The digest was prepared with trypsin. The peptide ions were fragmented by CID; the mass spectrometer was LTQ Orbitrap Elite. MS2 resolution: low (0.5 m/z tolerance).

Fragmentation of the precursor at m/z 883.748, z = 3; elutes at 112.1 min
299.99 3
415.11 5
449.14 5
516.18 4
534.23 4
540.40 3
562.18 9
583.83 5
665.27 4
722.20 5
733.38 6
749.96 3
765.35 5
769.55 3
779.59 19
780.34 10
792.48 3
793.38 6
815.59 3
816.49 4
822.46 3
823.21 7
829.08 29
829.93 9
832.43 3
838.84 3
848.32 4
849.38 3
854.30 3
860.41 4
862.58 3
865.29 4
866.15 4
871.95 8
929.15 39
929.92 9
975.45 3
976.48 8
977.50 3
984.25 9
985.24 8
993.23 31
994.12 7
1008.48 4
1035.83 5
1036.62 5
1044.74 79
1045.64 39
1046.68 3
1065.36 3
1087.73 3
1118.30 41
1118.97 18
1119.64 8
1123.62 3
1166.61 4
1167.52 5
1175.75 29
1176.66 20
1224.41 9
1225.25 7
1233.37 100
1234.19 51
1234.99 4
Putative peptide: ALDDFCQSLVDYLSAGHFSIYER
Assignment confidence: 0.99
Mods: none
Bonds covered: 10 of 22
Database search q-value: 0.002
Measured neutral mass: 2648.222 Da
Residues the ladder does not order: A1-L2, S8-L9, D11-L13, S14-A15, G16-R23
Marked peaks:
299.99 3 unassigned
415.11 5 b(4)
449.14 5 unassigned
516.18 4 unassigned
534.23 4 unassigned
540.40 3 unassigned
562.18 9 b(5)
583.83 5 unassigned
665.27 4 b(6)
722.20 5 unassigned
733.38 6 unassigned
749.96 3 unassigned
765.35 5 unassigned
769.55 3 unassigned
779.59 19 y(13)++
780.34 10 unassigned
792.48 3 unassigned
793.38 6 b(7)
815.59 3 unassigned
816.49 4 unassigned
822.46 3 unassigned
823.21 7 unassigned
829.08 29 y(14)++
829.93 9 unassigned
832.43 3 unassigned
838.84 3 unassigned
848.32 4 unassigned
849.38 3 unassigned
854.30 3 unassigned
860.41 4 unassigned
862.58 3 unassigned
865.29 4 unassigned
866.15 4 unassigned
871.95 8 unassigned
929.15 39 y(16)++
929.92 9 unassigned
975.45 3 b(9)-H2O
976.48 8 b(9)-NH3
977.50 3 b(9)-NH3 M+1
984.25 9 y(17)-H2O++
985.24 8 unassigned
993.23 31 y(17)++
994.12 7 unassigned
1008.48 4 y(8)
1035.83 5 unassigned
1036.62 5 unassigned
1044.74 79 y(18)++
1045.64 39 unassigned
1046.68 3 unassigned
1065.36 3 unassigned
1087.73 3 unassigned
1118.30 41 y(19)++
1118.97 18 unassigned
1119.64 8 unassigned
1123.62 3 unassigned
1166.61 4 y(10)
1167.52 5 unassigned
1175.75 29 y(20)++
1176.66 20 unassigned
1224.41 9 y(21)-H2O++ or y(21)-NH3++
1225.25 7 unassigned
1233.37 100 y(21)++
1234.19 51 unassigned
1234.99 4 unassigned